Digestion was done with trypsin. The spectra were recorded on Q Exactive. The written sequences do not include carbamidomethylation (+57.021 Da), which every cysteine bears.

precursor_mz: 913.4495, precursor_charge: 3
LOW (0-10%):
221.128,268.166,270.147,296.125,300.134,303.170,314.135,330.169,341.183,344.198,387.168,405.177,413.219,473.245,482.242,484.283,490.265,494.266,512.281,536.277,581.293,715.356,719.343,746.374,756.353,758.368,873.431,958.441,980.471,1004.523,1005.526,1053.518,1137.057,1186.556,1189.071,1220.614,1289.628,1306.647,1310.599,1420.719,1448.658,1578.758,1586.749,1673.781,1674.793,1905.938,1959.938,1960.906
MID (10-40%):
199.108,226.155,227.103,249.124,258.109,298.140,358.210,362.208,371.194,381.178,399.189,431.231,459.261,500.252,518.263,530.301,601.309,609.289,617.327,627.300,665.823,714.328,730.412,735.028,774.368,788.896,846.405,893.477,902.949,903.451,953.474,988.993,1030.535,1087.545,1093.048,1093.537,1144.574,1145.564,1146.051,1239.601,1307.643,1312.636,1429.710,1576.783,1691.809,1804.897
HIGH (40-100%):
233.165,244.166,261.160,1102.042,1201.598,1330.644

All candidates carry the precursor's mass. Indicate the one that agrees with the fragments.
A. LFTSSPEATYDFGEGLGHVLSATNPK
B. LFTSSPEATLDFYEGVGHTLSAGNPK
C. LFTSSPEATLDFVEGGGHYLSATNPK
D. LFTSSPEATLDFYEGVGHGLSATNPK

Option: C; peptide: LFTSSPEATLDFVEGGGHYLSATNPK.

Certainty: confident, 99%
Ions assigned: 199.108 internal PE-CO, 221.128 y4-H2O++, 226.155 y2-H2O, 227.103 internal PE, 233.165 a2, 244.166 y2, 249.124 internal FT, 261.160 b2, 296.125 internal SPE-H2O, 298.140 internal PEA, 314.135 internal SPE, 330.169 internal TLD, 341.183 y3-NH3, 344.198 b3-H2O, 358.210 y3, 362.208 b3, 399.189 internal PEAT, 431.231 b4-H2O, 459.261 y4, 512.281 y5-H2O, 518.263 b5-H2O, 530.301 y5, 536.277 b5, 601.309 y12++, 617.327 y6, 627.300 internal PEATLD, 665.823 y13++, 715.356 y14++, 730.412 y7, 788.896 y15++, 846.405 y16++, 893.477 y8, 902.949 y17++, 903.451 y17++ 13C, 953.474 y18++, 980.471 y19-NH3++, 988.993 y19++, 1030.535 y9, 1053.518 y20++, 1093.537 y21-NH3++, 1102.042 y21++, 1144.574 y11, 1145.564 y22++, 1189.071 y23++, 1201.598 y12, 1239.601 y24++, 1312.636 y13-H2O, 1330.644 y13, 1429.710 y14, 1576.783 y15, 1674.793 y16-NH3, 1691.809 y16, 1804.897 y17, 1905.938 y18, 1959.938 y19-NH3